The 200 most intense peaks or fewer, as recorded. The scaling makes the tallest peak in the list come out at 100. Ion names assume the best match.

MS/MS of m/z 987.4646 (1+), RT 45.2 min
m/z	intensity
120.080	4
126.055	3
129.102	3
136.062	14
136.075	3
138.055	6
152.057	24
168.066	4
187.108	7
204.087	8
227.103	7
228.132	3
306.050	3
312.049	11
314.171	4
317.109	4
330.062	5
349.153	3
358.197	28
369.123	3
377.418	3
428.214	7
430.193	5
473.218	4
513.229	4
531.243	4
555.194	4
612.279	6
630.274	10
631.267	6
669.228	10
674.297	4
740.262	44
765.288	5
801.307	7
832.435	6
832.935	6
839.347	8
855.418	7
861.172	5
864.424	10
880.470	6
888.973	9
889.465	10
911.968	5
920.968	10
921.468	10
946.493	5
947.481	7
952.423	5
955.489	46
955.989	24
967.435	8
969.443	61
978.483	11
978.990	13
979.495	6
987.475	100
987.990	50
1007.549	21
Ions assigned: p-H2O (969.443) | y3 (358.197) | b6 (630.274) | b8-NH3 (839.347) | b4 (428.214) | internal-INSD (430.193) | y6 (674.297) | b3 (314.171) | y4 (473.218) | internal-NSD (317.109)
Suggested sequence: EAINSDPEL, probability 0.98
Molecular formula: C41H66N10O18; Theoretical neutral mass: 986.4557 Da; Intensity explained: 19%; Cleavages seen: 4 of 8; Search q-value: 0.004; From protein: Spindle and kinetochore-associated protein 3 (SKA3, Q8IX90); Location: 115-123; Residues whose order the peaks leave open: E1-I3, P7-L9

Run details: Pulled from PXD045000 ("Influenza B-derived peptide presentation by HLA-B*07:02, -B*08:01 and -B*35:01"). Sample from Homo sapiens. The peptides were analyzed without enzymatic digestion. Tandem mass spectra were obtained on Q Exactive.